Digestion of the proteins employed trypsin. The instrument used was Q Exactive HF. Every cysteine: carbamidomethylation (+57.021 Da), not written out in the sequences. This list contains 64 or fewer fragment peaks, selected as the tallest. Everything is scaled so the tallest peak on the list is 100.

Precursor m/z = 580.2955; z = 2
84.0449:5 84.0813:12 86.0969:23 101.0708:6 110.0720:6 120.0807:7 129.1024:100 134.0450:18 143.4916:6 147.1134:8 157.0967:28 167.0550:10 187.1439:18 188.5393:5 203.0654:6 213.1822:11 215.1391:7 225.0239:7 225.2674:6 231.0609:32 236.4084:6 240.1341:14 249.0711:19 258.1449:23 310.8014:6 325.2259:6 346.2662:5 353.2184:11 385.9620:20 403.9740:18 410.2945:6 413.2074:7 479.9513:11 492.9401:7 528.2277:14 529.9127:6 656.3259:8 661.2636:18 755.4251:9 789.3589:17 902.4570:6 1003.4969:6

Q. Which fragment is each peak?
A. 84.0813 imm(K-NH3) | 86.0969 imm(L/I) | 129.1024 a2 | 134.0450 y1 | 157.0967 b2 | 187.1439 int(TI-CO) | 215.1391 int(TI) | 231.0609 y2-H2O | 240.1341 b3-H2O | 249.0711 y2 | 258.1449 b3 | 353.2184 b4-H2O | 528.2277 int(PTVDD) | 661.2636 y6 | 789.3589 y7 | 902.4570 y8 | 1003.4969 y9

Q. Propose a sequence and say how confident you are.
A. GVTIKPTVDDD
Posterior probability: 99%

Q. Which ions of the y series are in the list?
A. y1, y2, y6, y7, y8 and y9.

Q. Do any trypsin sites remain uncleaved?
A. No.

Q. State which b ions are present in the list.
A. b2 and b3.